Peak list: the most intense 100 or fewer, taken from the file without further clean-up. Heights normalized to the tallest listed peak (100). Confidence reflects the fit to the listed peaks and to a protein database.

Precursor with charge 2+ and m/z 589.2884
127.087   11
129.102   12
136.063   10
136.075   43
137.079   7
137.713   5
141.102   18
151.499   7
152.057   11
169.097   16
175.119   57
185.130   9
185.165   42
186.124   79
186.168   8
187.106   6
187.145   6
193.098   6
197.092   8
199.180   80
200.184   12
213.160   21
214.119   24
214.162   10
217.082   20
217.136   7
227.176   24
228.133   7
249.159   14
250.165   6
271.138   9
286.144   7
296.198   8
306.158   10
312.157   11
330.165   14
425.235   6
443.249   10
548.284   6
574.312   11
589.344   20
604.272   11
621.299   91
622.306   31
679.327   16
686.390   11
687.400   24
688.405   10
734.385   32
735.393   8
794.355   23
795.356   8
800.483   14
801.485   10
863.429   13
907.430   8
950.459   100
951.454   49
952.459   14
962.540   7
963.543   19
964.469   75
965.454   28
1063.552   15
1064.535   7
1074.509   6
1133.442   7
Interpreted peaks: y1 +R 175.119, y2 +M 306.158, y4 +IE 548.284, y5 +M 679.327, y6 +D 794.355, y7 +L 907.430, y8 +G 964.469, b2 +NV 214.119, b3 +G 271.138, b2-NH3 197.092, a2 186.124, y6 isotope 795.356
Putative IDs:
- NVGLDMIEMR (almost certain)
Molecular formula: C48H84N14O16S2
Calculated monoisotopic mass: 1176.5631 Da
Precursor mass error: -0.7 ppm
Matched intensity: 24%
Bonds covered: 7 of 9
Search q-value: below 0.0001
Source protein: Ubiquinone biosynthesis O-methyltransferase (ubiG, Q1LQH9)

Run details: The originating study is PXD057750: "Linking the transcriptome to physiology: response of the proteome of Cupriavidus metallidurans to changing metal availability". Sample species: Cupriavidus metallidurans CH34. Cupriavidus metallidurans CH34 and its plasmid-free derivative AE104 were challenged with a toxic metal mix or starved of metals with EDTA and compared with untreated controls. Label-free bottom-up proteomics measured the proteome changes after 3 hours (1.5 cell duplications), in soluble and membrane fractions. Sample details: medium: Tris-buffered mineral salt medium with sodium gluconate. The proteins were cleaved with trypsin. Spectra from Orbitrap Exploris 480, fragmentation method HCD.